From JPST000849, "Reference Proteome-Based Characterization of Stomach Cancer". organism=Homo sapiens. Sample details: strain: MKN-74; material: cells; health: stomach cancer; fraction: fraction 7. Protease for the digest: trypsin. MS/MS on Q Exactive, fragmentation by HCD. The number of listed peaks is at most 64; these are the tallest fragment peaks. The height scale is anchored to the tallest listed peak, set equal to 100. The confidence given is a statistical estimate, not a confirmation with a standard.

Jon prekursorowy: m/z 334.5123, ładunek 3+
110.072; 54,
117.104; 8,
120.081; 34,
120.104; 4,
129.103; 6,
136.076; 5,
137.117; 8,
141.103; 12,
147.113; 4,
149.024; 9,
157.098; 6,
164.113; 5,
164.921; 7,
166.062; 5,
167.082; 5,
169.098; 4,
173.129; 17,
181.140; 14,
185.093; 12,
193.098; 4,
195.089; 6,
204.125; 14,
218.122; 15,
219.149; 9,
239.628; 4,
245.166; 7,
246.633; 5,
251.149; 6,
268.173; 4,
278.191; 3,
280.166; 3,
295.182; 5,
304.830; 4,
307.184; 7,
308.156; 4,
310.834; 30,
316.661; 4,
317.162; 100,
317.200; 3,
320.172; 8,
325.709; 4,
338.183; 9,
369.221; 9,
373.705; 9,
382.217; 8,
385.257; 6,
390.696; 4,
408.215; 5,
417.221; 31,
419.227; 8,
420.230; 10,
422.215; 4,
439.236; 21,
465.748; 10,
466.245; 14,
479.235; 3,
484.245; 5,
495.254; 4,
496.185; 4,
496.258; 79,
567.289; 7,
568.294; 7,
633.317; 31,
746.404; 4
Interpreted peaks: 317.162 (y7++), 496.258 (y6), 110.072 (H immonium), 633.317 (y7), 417.221 (y9++), 310.834 (y10+++), 439.236 (y5), 181.140 (y1), 185.093 (internal PS), 141.103 (a2), 465.748 (y10++), 338.183 (internal SIH), 373.705 (y8++), 382.217 (y4), 320.172 (internal SIH-H2O), 251.149 (internal IH), 195.089 (internal HG), 157.098 (internal PS-CO), 164.113 (y1-NH3), 167.082 (internal PS-H2O), 295.182 (y3), 408.215 (y9-H2O++), 169.098 (b2), 239.628 (y6-H2O++), 308.156 (y7-H2O++), 746.404 (y8), 422.215 (y5-NH3), 479.235 (y6-NH3)
Candidate: APSIHGGSGGR[+6.0201]
Estimated probability: 99%
PTMs: a heavy SILAC label on R11
Error: +0.5 ppm
Matched intensity: 64%
Bonds covered: 9 of 10
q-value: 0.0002
Protein match: Keratin, type I cytoskeletal 19 (KRT19, P08727)
Species: Homo sapiens
Measured neutral mass: 1000.515 Da